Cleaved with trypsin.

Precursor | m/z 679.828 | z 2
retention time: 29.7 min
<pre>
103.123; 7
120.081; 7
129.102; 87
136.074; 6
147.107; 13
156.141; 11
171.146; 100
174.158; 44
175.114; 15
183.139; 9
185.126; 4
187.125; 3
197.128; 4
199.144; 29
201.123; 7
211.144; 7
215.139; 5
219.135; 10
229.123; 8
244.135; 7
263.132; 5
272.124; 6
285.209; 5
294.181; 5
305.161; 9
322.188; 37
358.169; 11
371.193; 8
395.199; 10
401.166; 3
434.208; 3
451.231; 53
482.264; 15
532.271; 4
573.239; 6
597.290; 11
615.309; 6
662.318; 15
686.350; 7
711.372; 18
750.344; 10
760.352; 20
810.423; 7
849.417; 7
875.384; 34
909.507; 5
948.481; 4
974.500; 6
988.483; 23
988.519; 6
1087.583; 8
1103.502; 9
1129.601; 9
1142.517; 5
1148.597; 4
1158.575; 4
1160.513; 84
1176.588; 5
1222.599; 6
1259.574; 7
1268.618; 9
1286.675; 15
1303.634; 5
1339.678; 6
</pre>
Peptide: VVGDIDYDSTFK
How sure: firm
Modifications: none
Explained intensity: 48%
Cleavages seen: 9 of 11
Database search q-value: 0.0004
Order not fixed by the main ion series: S9-T10, F11-K12
Identified fragments: 120.081 (imm. F); 129.102 (y1-H2O); 136.074 (imm. Y); 171.146 (a2); 199.144 (b2); 272.124 (int(VGD)); 294.181 (y2); 371.193 (b4); 401.166 (int(GDID)); 482.264 (y4); 597.290 (y5); 760.352 (y6); 875.384 (y7); 1103.502 (y9); 1142.517 (y10-H2O); 1160.513 (y10); 1259.574 (y11)